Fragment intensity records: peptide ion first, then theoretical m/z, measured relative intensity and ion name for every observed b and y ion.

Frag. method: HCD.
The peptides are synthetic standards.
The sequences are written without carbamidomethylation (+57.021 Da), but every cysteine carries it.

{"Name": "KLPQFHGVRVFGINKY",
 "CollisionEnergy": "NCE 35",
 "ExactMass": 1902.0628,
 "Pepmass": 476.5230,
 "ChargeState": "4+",
 "ions": [[182.081, 74, "y1"], [242.186, 17, "b2"], [310.176, 43, "y2"], [376.216, 3, "b6++"], [424.219, 9, "y3"], [430.575, 9, "y11+++"], [456.263, 6, "b12+++"], [532.312, 3, "b9++"], [548.319, 3, "y9++"], [554.635, 100, "y14+++"], [576.830, 20, "y10++"], [592.330, 9, "y15+++"], [594.325, 6, "y5"], [645.359, 17, "y11++"], [683.891, 11, "b12++"], [718.893, 26, "y12++"], [740.433, 6, "b13++"], [782.923, 9, "y13++"], [797.454, 6, "b14++"]]}

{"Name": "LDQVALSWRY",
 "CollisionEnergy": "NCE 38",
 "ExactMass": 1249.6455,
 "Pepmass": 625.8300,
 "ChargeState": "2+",
 "ions": [[182.081, 21, "y1"], [229.118, 22, "b2"], [338.182, 15, "y2"], [357.177, 39, "b3"], [524.262, 13, "y3"], [527.282, 2, "b5"], [611.294, 42, "y4"], [724.378, 36, "y5"], [795.415, 100, "y6"], [894.483, 37, "y7"], [1022.542, 10, "y8"], [1137.569, 9, "y9"]]}

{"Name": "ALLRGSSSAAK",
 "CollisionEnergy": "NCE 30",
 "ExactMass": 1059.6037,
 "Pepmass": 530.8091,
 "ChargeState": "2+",
 "ions": [[147.113, 63, "y1"], [185.128, 8, "b2"], [218.150, 46, "y2"], [289.187, 9, "y3"], [376.219, 3, "y4"], [386.719, 7, "b8++"], [422.238, 8, "b9++"], [438.749, 4, "y9++"], [454.314, 6, "b4"], [457.756, 3, "b10++"], [495.291, 3, "y10++"], [607.305, 8, "y7"], [685.399, 4, "b7"], [772.431, 19, "b8"], [843.468, 64, "b9"], [876.490, 6, "y9"], [914.505, 100, "b10"]]}

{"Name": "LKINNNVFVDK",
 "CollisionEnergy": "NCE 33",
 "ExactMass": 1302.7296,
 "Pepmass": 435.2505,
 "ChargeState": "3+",
 "ions": [[147.113, 43, "y1"], [242.186, 13, "b2"], [254.642, 4, "y4++"], [262.140, 100, "y2"], [292.182, 2, "b5++"], [349.203, 7, "b6++"], [355.270, 5, "b3"], [361.208, 48, "y3"], [469.313, 4, "b4"], [508.277, 81, "y4"], [583.356, 10, "b5"], [595.830, 2, "y10++"], [607.345, 11, "y5"], [697.399, 15, "b6"], [721.388, 3, "y6"], [796.468, 1, "b7"], [949.474, 2, "y8"]]}

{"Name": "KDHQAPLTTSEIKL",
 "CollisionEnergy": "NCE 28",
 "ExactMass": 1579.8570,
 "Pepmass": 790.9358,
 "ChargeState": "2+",
 "ions": [[244.129, 2, "b2"], [260.197, 17, "y2"], [373.281, 6, "y3"], [381.188, 4, "b3"], [509.247, 5, "b4"], [540.278, 2, "b10++"], [580.284, 13, "b5"], [589.356, 2, "y5"], [604.799, 13, "b11++"], [661.341, 8, "b12++"], [669.375, 15, "y12++"], [690.403, 2, "y6"], [725.388, 9, "b13++"], [726.888, 4, "y13++"], [790.421, 18, "b7"], [791.451, 100, "y7"], [891.468, 2, "b8"], [992.516, 2, "b9"], [1001.588, 11, "y9"], [1072.625, 7, "y10"], [1079.548, 1, "b10"], [1200.683, 2, "y11"], [1208.591, 8, "b11"], [1321.675, 9, "b12"]]}

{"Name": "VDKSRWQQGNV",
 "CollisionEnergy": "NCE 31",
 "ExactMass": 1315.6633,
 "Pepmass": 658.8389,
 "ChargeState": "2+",
 "ions": [[118.086, 7, "y1"], [215.103, 33, "b2"], [232.129, 21, "y2"], [289.151, 9, "y3"], [343.198, 4, "b3"], [417.209, 18, "y4"], [430.230, 7, "b4"], [450.738, 9, "b7++"], [514.767, 26, "b8++"], [543.278, 39, "b9++"], [545.268, 9, "y5"], [551.791, 61, "y9++"], [586.331, 26, "b5"], [600.299, 100, "b10++"], [609.305, 72, "y10++"], [731.347, 5, "y6"], [772.410, 18, "b6"], [887.448, 14, "y7"], [900.469, 40, "b7"], [974.480, 37, "y8"], [1028.527, 28, "b8"], [1085.549, 25, "b9"], [1102.575, 14, "y9"], [1199.592, 5, "b10"], [1217.602, 5, "y10"]]}

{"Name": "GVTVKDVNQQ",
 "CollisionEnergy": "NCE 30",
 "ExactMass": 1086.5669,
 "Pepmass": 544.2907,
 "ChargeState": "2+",
 "ions": [[147.076, 100, "y1"], [157.097, 34, "b2"], [258.145, 24, "b3"], [275.135, 11, "y2"], [357.213, 7, "b4"], [389.178, 9, "y3"], [407.227, 4, "b8++"], [471.256, 6, "b9++"], [600.335, 9, "b6"], [603.273, 3, "y5"], [699.404, 21, "b7"], [731.368, 26, "y6"], [813.446, 28, "b8"], [830.437, 19, "y7"], [931.484, 30, "y8"], [941.505, 30, "b9"]]}

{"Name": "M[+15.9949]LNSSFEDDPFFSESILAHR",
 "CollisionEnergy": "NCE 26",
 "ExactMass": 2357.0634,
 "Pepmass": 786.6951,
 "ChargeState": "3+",
 "ions": [[175.119, 24, "y1"], [261.127, 100, "b2"], [312.178, 33, "y2"], [348.711, 6, "y6++"], [375.170, 40, "b3"], [383.215, 45, "y3"], [413.233, 5, "y7++"], [456.749, 10, "y8++"], [462.202, 19, "b4"], [496.299, 43, "y4"], [530.283, 23, "y9++"], [549.234, 5, "b5"], [652.343, 95, "y11++"], [696.302, 4, "b6"], [696.415, 45, "y6"], [709.857, 17, "y12++"], [767.370, 23, "y13++"], [825.458, 28, "y7"], [831.892, 36, "y14++"], [905.426, 53, "y15++"], [912.490, 79, "y8"], [948.942, 52, "y16++"], [992.458, 73, "y17++"], [1049.479, 99, "y18++"], [1055.399, 32, "b9"], [1059.558, 94, "y9"], [1106.021, 8, "y19++"], [1152.451, 2, "b10"], [1206.627, 14, "y10"], [1299.520, 12, "b11"], [1303.679, 43, "y11"], [1418.706, 9, "y12"], [1533.733, 6, "y13"], [1662.776, 3, "y14"]]}

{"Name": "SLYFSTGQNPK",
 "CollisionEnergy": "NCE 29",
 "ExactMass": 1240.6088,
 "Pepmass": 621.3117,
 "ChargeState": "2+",
 "ions": [[147.113, 1, "y1"], [201.123, 33, "b2"], [244.166, 8, "y2"], [358.208, 7, "y3"], [364.187, 27, "b3"], [486.267, 2, "y4"], [511.255, 3, "b4"], [521.254, 5, "y9++"], [543.289, 18, "y5"], [644.336, 26, "y6"], [731.368, 100, "y7"], [878.437, 82, "y8"], [1041.500, 48, "y9"]]}

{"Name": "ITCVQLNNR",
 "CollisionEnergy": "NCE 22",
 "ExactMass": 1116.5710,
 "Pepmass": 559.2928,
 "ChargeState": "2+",
 "ions": [[175.119, 3, "y1"], [215.139, 41, "b2"], [289.162, 8, "y2"], [375.170, 20, "b3"], [403.205, 27, "y3"], [452.227, 100, "y7++"], [474.238, 16, "b4"], [502.751, 62, "y8++"], [516.289, 36, "y4"], [602.297, 12, "b5"], [644.347, 61, "y5"], [715.381, 6, "b6"], [743.416, 32, "y6"], [829.424, 2, "b7"], [903.447, 49, "y7"], [1004.494, 10, "y8"]]}

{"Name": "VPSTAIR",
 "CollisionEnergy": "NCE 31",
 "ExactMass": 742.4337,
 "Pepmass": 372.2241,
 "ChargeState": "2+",
 "ions": [[175.119, 11, "y1"], [197.128, 4, "b2"], [288.203, 3, "y2"], [322.690, 41, "y6++"], [359.240, 8, "y3"], [460.288, 31, "y4"], [547.320, 100, "y5"], [644.373, 41, "y6"]]}

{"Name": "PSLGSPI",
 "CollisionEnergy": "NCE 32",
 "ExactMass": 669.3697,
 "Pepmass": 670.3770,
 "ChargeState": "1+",
 "ions": [[185.092, 36, "b2"], [229.155, 100, "y2"], [298.176, 25, "b3"], [316.187, 20, "y3"], [355.198, 31, "b4"], [373.208, 6, "y4"], [442.230, 71, "b5"], [486.292, 7, "y5"], [539.282, 12, "b6"]]}